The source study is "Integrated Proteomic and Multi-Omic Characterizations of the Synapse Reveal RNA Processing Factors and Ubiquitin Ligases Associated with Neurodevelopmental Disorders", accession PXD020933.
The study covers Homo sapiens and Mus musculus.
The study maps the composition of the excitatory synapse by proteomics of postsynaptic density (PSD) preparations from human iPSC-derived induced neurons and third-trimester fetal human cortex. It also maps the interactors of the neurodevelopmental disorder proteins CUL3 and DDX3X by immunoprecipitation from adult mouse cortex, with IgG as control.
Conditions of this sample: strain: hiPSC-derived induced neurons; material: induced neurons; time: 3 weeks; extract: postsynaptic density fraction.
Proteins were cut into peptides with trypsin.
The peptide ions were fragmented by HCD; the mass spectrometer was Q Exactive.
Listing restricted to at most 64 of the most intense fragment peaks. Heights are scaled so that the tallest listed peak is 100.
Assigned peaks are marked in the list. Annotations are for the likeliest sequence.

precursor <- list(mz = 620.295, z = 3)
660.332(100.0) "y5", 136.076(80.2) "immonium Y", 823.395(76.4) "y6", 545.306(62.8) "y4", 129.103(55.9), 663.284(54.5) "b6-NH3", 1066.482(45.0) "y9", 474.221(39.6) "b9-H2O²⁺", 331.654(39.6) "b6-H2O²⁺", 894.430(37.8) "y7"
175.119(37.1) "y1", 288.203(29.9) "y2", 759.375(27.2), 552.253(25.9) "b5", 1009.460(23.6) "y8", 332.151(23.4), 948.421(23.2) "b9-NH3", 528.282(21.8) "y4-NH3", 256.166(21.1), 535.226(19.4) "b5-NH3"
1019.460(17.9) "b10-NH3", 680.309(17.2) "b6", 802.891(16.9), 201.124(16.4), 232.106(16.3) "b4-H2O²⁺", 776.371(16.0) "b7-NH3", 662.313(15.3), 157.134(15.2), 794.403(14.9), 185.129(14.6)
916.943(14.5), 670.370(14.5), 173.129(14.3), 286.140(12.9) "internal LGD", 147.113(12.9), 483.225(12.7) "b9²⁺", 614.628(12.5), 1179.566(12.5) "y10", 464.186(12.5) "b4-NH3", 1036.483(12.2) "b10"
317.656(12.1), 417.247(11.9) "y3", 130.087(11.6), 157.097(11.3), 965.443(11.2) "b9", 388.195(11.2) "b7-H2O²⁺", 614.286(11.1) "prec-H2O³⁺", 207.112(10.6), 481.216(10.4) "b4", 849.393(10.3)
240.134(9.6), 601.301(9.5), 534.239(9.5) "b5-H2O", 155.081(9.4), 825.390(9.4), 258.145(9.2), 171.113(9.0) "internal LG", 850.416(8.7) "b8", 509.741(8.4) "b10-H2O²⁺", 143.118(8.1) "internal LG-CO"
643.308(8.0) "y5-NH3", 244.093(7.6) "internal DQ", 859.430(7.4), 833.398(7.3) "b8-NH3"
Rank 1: QASH[+57.0215]AQLGDAYDQEIR (confidence 70%)